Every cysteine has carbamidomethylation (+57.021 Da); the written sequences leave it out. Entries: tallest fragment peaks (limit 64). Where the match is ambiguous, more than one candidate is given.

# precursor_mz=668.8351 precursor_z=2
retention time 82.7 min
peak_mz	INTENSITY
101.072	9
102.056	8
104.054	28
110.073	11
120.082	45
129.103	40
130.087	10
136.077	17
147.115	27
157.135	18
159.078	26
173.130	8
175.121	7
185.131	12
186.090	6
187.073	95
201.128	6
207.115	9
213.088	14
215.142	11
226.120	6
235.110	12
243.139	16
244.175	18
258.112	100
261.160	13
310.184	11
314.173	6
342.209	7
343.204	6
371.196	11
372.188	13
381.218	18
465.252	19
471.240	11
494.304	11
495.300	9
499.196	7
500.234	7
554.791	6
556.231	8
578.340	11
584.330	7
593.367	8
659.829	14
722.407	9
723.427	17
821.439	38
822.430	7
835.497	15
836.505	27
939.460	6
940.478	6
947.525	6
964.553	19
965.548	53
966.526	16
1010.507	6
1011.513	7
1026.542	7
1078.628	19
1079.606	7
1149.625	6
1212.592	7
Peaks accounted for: 147.12 = y1+, 261.16 = y2+, 465.25 = y4+, 578.34 = y5+, 821.44 = y7+, 186.09 = b2+, 129.10 = y1-H2O+, 130.09 = y1-NH3+, 499.20 = b5-NH3+, 556.23 = b6-NH3+, 101.07 = a1+, 659.83 = prec-H2O++, 120.08 = immonium F
Call: QGSGWGWLGFNK 0.99
Intensity explained: 24%
Cleavages seen: 6 of 11
Protein match: Superoxide dismutase [Mn], mitochondrial (SOD2, P04179)
Precursor neutral mass: 1335.656 Da
Cleavage: one end was not made by the enzyme

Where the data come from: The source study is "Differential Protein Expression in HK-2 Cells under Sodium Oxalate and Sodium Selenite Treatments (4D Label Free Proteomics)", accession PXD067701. Taxon: Homo sapiens. Sample conditions: strain: HK-2; material: cells. Digestion protease: trypsin. Fragmentation was carried out by HCD, with Q Exactive as the instrument.